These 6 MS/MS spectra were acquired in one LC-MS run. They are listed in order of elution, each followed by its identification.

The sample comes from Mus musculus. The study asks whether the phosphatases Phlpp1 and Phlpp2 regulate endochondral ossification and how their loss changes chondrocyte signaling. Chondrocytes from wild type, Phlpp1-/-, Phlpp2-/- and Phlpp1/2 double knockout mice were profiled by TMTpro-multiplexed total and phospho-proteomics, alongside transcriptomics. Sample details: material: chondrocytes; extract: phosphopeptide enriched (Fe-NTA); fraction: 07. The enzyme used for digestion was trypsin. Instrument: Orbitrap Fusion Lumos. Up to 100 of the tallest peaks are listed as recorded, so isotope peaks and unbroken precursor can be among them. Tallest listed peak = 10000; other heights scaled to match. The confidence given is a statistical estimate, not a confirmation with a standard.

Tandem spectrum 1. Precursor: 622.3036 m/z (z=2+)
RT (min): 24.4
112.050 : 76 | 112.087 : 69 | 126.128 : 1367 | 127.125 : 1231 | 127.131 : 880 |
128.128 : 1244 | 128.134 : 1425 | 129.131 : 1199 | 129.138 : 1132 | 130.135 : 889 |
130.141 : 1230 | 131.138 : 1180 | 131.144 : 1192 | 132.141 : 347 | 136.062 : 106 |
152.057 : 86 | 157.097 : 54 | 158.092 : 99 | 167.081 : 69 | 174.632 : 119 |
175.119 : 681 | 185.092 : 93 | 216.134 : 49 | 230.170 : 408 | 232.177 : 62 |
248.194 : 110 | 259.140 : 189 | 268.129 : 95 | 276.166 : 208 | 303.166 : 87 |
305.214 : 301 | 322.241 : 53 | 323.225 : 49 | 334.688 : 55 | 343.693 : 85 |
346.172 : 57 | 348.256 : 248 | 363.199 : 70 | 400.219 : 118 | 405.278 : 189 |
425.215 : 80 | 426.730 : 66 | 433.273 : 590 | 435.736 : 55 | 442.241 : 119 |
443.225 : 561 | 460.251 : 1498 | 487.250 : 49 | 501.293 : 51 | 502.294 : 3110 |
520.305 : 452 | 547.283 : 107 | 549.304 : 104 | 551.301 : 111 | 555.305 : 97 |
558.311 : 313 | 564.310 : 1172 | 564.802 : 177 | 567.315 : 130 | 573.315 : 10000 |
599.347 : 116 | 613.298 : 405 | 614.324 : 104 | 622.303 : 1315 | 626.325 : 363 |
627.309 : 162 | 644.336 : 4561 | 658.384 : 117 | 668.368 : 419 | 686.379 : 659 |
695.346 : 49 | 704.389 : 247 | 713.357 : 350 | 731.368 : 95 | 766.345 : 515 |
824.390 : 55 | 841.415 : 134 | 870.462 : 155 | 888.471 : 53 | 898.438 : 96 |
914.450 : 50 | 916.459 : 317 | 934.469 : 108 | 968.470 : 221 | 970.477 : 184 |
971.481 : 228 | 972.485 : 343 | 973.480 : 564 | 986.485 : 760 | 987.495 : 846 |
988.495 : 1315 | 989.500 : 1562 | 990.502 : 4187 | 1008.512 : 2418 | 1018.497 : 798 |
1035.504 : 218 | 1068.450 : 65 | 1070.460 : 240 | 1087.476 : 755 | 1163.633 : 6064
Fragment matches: 112.087 imm R-NH3; 126.128 reporter ion; 127.125 reporter ion; 127.131 reporter ion; 128.128 reporter ion; 128.134 reporter ion; 129.131 reporter ion; 129.138 reporter ion; 130.135 reporter ion; 130.141 reporter ion; 131.138 reporter ion; 131.144 reporter ion; 132.141 reporter ion; 157.097 internal PS-CO; 158.092 y1-NH3; 167.081 internal PS-H2O; 175.119 y1; 185.092 internal PS; 259.140 y2-NH3; 276.166 y2; 305.214 intact tag; 346.172 y3-NH3; 363.199 y3; 405.278 a1; 433.273 b1; 442.241 y4-H2O; 443.225 y4-NH3; 460.251 y4; 502.294 b2-H3PO4; 547.283 y5; 573.315 parent-H3PO4++; 599.347 b3-H3PO4; 613.298 parent-H2O++; 622.303 parent++; 626.325 y6-H2O; 627.309 y6-NH3; 644.336 y6; 686.379 b4-H3PO4; 713.357 y7-H3PO4; 766.345 b4-H2O; 870.462 b6-H3PO4
Interpretation: (+304.21)-QS(+79.97)PSPSTR
Probability correct: 0.99
Formula: C42[13C]7H84N13[15N]2O20P | Source protein: Serine/arginine repetitive matrix protein 1 (Srrm1, Q52KI8) | Position in protein: 730-737 | Protein's organism: Mus musculus | Precursor neutral mass: 1242.593 Da

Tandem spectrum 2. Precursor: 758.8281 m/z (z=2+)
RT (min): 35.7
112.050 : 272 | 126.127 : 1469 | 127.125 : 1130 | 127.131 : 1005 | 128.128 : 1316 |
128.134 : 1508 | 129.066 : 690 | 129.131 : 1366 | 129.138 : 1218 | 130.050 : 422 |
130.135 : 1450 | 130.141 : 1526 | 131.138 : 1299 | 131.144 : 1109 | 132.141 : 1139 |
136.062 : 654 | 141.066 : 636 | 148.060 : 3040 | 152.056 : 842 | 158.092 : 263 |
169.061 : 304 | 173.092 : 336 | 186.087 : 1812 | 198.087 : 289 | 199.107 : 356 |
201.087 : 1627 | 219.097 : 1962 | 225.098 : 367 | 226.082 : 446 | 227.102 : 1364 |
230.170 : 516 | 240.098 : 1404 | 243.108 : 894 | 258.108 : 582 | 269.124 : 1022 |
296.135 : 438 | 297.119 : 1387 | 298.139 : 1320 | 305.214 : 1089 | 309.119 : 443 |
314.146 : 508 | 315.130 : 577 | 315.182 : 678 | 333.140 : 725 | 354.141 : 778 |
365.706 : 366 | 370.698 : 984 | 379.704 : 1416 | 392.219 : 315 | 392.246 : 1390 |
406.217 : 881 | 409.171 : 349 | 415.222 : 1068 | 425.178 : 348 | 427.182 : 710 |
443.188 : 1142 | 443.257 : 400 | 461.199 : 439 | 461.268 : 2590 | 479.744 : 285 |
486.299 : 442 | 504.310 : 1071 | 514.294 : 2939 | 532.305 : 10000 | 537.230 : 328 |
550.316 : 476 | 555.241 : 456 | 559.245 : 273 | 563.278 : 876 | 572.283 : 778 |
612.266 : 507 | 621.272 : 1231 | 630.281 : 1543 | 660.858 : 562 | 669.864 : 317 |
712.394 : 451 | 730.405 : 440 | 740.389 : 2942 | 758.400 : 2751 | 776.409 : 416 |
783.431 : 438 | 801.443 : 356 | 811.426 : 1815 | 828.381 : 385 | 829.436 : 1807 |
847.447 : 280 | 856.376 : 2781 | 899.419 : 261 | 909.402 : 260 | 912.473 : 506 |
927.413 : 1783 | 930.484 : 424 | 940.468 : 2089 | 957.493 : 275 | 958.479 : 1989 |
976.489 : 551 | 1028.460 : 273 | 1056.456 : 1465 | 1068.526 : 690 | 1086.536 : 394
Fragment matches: 126.127 reporter ion; 127.125 reporter ion; 127.131 reporter ion; 128.128 reporter ion; 128.134 reporter ion; 129.066 internal GA; 129.131 reporter ion; 129.138 reporter ion; 130.050 y1-H2O; 130.135 reporter ion; 130.141 reporter ion; 131.138 reporter ion; 131.144 reporter ion; 132.141 reporter ion; 148.060 y1; 158.092 internal QG-CO; 186.087 internal QG; 199.107 internal PE-CO; 201.087 y2-H2O; 219.097 y2; 227.102 internal PE; 243.108 internal QGG; 258.108 y3-H2O; 298.139 internal APE; 305.214 intact tag; 314.146 internal QGGA; 315.130 y4-H2O; 333.140 y4; 392.246 b1; 427.182 internal PEAE; 443.188 y5-H2O; 461.199 y5; 461.268 b2-H3PO4; 532.305 b3-H3PO4; 555.241 internal PEAEQ; 559.245 b2; 612.266 b3-H2O; 630.281 b3; 828.381 a5; 829.436 b6-H3PO4; 856.376 b5; 899.419 a6; 909.402 b6-H2O; 927.413 b6; 958.479 b7-H3PO4; 1028.460 a7; 1056.456 b7; 1086.536 b8-H3PO4
Interpretation: (+304.21)-SS(+79.97)APEAEQGGAE
Probability correct: 0.90
Other possibilities: (+304.21)-S(+79.97)SAPEAEQGGAE [0.10]
Same sequence; the site is what is uncertain.
Formula: C52[13C]7H95N14[15N]2O28P | Source protein: Y-box-binding protein 1 (Ybx1, P62960) | Position in protein: 311-322 | Protein's organism: Mus musculus | Precursor neutral mass: 1515.642 Da

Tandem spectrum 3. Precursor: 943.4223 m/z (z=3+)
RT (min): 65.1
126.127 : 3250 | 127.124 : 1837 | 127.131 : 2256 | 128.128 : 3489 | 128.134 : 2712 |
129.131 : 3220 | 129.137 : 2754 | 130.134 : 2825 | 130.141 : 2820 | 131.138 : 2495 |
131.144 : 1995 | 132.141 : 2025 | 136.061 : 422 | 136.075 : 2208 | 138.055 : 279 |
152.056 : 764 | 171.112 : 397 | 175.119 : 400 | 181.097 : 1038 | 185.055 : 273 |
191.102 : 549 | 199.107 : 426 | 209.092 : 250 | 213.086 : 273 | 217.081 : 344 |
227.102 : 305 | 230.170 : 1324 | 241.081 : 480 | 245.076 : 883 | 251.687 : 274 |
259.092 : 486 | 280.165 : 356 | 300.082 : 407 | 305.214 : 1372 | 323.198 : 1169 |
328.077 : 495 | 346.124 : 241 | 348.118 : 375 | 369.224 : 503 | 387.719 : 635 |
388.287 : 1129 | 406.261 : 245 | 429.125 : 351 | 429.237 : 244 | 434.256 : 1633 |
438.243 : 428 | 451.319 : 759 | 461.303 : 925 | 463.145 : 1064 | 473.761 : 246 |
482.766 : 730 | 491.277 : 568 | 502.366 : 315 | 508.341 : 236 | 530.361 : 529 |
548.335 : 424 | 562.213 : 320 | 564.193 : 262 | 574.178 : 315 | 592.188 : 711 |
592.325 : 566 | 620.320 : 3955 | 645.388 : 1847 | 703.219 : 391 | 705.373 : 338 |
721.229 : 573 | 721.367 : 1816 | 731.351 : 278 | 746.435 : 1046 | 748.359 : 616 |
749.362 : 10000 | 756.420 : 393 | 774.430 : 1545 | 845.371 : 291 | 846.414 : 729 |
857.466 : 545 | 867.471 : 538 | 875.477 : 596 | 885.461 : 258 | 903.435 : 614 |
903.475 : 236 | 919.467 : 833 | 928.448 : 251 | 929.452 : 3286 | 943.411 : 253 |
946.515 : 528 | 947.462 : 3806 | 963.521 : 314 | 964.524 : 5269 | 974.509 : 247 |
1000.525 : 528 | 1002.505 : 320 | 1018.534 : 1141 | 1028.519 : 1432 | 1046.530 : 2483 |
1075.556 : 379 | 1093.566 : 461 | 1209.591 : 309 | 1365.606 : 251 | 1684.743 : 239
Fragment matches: 126.127 reporter ion; 127.124 reporter ion; 127.131 reporter ion; 128.128 reporter ion; 128.134 reporter ion; 129.131 reporter ion; 129.137 reporter ion; 130.134 reporter ion; 130.141 reporter ion; 131.138 reporter ion; 131.144 reporter ion; 132.141 reporter ion; 136.075 imm Y; 171.112 internal PT-CO; 181.097 internal PT-H2O; 191.102 y2; 199.107 internal PT; 209.092 internal EP-H2O; 217.081 internal DE-CO; 227.102 internal EP; 241.081 internal EE-H2O; 245.076 internal DE; 259.092 internal EE; 305.214 intact tag; 346.124 internal DET; 406.261 a1; 434.256 b1; 473.761 y6-H2O++; 482.766 y6++; 491.277 b2; 502.366 internal PK(+304.21)-CO; 530.361 internal PK(+304.21); 548.335 internal K(+304.21)D; 592.325 a3; 620.320 b3; 645.388 internal PK(+304.21)D; 721.367 a4; 731.351 b4-H2O; 749.362 b4; 774.430 internal EPK(+304.21)D; 846.414 b5; 867.471 y5; 875.477 internal PK(+304.21)DET; 919.467 a6; 929.452 b6-H2O; 946.515 y6-H2O; 947.462 b6; 964.524 y6; 1018.534 a7; 1028.519 b7-H2O; 1046.530 b7; 1075.556 y7-H2O; 1093.566 y7; 1209.591 b8; 1684.743 y12-H3PO4
Interpretation: (+304.21)-EGEEPTVYS(+79.97)DDEEPK(+304.21)DETA
Probability correct: 0.99
Formula: C104[13C]14H181N22[15N]4O51P | Source protein: Membrane-associated progesterone receptor component 1 (Pgrmc1, O55022) | Position in protein: 173-191 | Protein's organism: Mus musculus | Precursor neutral mass: 2827.245 Da

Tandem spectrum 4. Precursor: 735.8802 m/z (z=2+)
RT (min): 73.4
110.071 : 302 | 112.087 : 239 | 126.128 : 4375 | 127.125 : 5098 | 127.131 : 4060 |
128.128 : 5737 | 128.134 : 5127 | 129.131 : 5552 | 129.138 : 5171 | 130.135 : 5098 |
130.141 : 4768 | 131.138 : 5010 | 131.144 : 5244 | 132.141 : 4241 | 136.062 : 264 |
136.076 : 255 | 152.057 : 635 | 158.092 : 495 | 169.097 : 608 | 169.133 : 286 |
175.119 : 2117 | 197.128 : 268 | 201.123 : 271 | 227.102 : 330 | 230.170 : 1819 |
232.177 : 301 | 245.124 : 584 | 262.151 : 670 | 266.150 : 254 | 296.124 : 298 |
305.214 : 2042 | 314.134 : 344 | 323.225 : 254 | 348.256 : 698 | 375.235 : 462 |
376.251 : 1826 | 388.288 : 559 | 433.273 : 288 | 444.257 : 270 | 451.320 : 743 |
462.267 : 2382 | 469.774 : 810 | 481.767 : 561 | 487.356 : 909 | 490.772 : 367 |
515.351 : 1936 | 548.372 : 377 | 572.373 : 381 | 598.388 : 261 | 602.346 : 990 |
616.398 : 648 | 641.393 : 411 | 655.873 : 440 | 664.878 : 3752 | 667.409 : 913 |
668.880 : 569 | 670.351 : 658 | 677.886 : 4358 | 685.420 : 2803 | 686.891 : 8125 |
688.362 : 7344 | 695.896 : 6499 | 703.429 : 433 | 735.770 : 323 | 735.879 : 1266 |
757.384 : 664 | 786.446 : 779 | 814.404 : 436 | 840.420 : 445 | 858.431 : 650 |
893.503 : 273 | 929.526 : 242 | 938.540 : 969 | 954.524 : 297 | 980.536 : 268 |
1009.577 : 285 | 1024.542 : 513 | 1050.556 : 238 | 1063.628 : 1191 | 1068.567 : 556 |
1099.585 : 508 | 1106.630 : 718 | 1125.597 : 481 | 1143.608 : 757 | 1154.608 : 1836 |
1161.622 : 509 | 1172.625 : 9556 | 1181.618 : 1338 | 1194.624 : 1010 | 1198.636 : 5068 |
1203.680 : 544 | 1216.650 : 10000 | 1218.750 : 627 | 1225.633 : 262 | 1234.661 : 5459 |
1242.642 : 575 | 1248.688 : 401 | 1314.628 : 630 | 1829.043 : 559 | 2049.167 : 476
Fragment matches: 112.087 imm R-NH3; 126.128 reporter ion; 127.125 reporter ion; 127.131 reporter ion; 128.128 reporter ion; 128.134 reporter ion; 129.131 reporter ion; 129.138 reporter ion; 130.135 reporter ion; 130.141 reporter ion; 131.138 reporter ion; 131.144 reporter ion; 132.141 reporter ion; 158.092 y1-NH3; 175.119 y1; 245.124 y2-NH3; 262.151 y2; 296.124 internal PES-H2O; 305.214 intact tag; 314.134 internal PES; 375.235 y3; 444.257 y4-H2O; 462.267 y4; 487.356 a2; 515.351 b2; 598.388 b3-H2O; 616.398 b3; 670.351 y6-H2O; 685.420 b4-H3PO4; 686.891 parent-H3PO4++; 688.362 y6; 735.879 parent++; 757.384 y7-H3PO4; 858.431 y8-H3PO4
Interpretation: (+304.21)-PLTS(+79.97)PESLSR
Probability correct: 0.95
Formula: C54[13C]7H105N14[15N]2O23P | Source protein: Large proline-rich protein BAG6 (Bag6, Q9Z1R2) | Position in protein: 1100-1109 | Protein's organism: Mus musculus | Precursor neutral mass: 1469.746 Da

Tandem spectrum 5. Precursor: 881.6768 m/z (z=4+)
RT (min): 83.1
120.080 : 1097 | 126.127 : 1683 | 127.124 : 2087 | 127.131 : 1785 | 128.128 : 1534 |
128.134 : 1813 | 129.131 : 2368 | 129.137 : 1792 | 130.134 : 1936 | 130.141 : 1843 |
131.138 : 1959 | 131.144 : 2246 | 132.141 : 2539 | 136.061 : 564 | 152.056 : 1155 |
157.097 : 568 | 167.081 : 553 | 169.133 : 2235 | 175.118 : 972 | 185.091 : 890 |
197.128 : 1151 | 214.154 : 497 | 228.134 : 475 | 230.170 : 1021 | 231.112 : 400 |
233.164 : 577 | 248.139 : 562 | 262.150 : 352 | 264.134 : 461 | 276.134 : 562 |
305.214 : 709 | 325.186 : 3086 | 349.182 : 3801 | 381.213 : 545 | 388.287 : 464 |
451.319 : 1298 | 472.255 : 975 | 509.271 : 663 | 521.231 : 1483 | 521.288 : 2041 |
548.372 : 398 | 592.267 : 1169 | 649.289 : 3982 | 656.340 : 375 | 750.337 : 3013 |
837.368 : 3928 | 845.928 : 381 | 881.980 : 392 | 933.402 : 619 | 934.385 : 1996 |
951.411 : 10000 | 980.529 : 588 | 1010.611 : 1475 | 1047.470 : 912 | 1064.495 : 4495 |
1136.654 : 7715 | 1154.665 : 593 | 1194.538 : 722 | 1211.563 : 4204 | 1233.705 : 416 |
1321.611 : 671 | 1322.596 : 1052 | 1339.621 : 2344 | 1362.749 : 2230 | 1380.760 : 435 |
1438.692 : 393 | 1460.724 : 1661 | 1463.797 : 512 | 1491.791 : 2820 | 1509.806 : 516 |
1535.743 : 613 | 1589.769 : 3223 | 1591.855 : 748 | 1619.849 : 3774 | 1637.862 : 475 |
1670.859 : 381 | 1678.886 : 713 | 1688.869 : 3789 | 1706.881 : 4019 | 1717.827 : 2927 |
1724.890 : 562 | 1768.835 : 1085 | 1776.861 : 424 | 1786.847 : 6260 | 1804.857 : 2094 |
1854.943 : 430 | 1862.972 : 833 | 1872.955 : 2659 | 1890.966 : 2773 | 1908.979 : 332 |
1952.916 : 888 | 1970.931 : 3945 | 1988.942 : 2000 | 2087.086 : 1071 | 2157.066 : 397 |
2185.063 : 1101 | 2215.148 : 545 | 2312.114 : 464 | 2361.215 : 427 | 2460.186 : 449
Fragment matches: 120.080 imm F; 126.127 reporter ion; 127.124 reporter ion; 127.131 reporter ion; 128.128 reporter ion; 128.134 reporter ion; 129.131 reporter ion; 129.137 reporter ion; 130.134 reporter ion; 130.141 reporter ion; 131.138 reporter ion; 131.144 reporter ion; 132.141 reporter ion; 157.097 internal SP-CO; 167.081 internal SP-H2O; 169.133 internal PV-CO; 175.118 y1; 185.091 internal SP; 197.128 internal PV; 228.134 internal VQ; 248.139 internal QF-CO; 262.150 y2; 276.134 internal QF; 305.214 intact tag; 325.186 internal PVQ; 349.182 y3; 381.213 internal PSPV; 472.255 internal PVQF; 509.271 internal PSPVQ; 521.231 y5; 521.288 b2; 592.267 y6; 649.289 y7; 656.340 internal PSPVQF; 750.337 y8; 837.368 y9; 933.402 y10-H2O; 934.385 y10-NH3; 951.411 y10; 1010.611 b4; 1047.470 y11-NH3; 1064.495 y11; 1136.654 b6-H2O; 1154.665 b6; 1194.538 y12-NH3; 1211.563 y12; 1233.705 b7-H2O; 1321.611 y13-H2O; 1322.596 y13-NH3; 1339.621 y13; 1362.749 b8-H2O; 1380.760 b8; 1438.692 y14; 1491.791 b9-H2O; 1509.806 b9; 1535.743 y15; 1619.849 b10-H2O; 1637.862 b10; 1706.881 b11-H3PO4; 1776.861 a11; 1786.847 b11-H2O; 1804.857 b11; 1890.966 b13-H3PO4; 1970.931 b13-H2O; 1988.942 b13; 2087.086 b15-H3PO4; 2157.066 a15; 2185.063 b15; 2215.148 b16-H3PO4; 2460.186 b17
Interpretation: (+304.21)-TN(+0.98)GK(+304.21)GSPEEQS(+79.97)PSPVQFINSTGAGDSSR
Probability correct: 0.90
Formula: C132[13C]14H234N37[15N]4O57P | Source protein: Centrosomal protein of 41 kDa (Cep41, Q99NF3) | Position in protein: 109-136 | Protein's organism: Mus musculus | Precursor neutral mass: 3522.678 Da

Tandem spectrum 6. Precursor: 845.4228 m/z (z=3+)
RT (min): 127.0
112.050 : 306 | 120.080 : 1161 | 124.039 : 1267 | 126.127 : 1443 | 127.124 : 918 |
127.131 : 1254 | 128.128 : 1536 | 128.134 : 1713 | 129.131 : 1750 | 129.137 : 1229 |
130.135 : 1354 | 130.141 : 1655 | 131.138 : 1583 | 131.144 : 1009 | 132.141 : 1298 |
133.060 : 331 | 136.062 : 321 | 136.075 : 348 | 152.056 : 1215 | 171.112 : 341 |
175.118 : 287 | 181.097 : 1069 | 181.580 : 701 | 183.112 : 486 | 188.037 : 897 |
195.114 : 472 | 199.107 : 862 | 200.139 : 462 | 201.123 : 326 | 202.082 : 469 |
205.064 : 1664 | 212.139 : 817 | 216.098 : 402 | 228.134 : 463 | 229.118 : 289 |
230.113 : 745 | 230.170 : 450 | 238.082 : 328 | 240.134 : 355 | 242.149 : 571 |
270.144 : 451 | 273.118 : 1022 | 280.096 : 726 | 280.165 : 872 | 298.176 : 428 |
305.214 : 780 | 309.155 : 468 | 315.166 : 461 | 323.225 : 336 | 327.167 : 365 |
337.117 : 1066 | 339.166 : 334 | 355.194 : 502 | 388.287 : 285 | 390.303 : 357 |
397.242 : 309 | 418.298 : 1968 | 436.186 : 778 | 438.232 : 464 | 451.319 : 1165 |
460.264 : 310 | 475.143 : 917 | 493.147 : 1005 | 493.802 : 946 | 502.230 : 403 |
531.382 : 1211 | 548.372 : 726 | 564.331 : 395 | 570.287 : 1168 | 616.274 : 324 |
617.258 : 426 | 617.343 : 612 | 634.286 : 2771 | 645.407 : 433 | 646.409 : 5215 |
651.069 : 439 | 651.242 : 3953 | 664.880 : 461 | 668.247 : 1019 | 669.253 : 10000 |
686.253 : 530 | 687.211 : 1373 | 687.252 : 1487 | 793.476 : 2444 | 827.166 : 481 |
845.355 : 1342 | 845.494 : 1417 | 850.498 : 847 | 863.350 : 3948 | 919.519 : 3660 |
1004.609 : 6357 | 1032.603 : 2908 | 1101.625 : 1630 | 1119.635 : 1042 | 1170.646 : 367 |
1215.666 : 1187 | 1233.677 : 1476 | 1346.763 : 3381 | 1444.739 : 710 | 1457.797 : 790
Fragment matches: 120.080 imm F; 126.127 reporter ion; 127.124 reporter ion; 127.131 reporter ion; 128.128 reporter ion; 128.134 reporter ion; 129.131 reporter ion; 129.137 reporter ion; 130.135 reporter ion; 130.141 reporter ion; 131.138 reporter ion; 131.144 reporter ion; 132.141 reporter ion; 216.098 y2-CH4SO; 273.118 y3-CH4SO; 280.096 y2; 280.165 internal PTV-H2O; 298.176 internal PTV; 305.214 intact tag; 309.155 internal TQP-H2O; 315.166 internal LSN; 327.167 internal TQP; 337.117 y3; 390.303 a1; 418.298 b1; 436.186 y4; 502.230 internal PTVGM(+15.99); 531.382 b2; 570.287 y6-CH4SO; 616.274 y6-H2O; 617.258 y6-NH3; 634.286 y6; 646.409 b3; 793.476 b4; 850.498 b5; 919.519 b6-H3PO4; 1032.603 b7-H3PO4; 1119.635 b8-H3PO4; 1233.677 b9-H3PO4; 1346.763 b10-H3PO4; 1444.739 b10
Interpretation: (+304.21)-LLDFGS(+79.97)LSNLQVTQPTVGM(+15.99)N
Probability correct: 0.95
Formula: C101[13C]7H178N25[15N]2O38PS | Source protein: Small ribosomal subunit protein eS17 (Rps17, P63276) | Position in protein: 108-127 | Protein's organism: Mus musculus | Precursor neutral mass: 2533.247 Da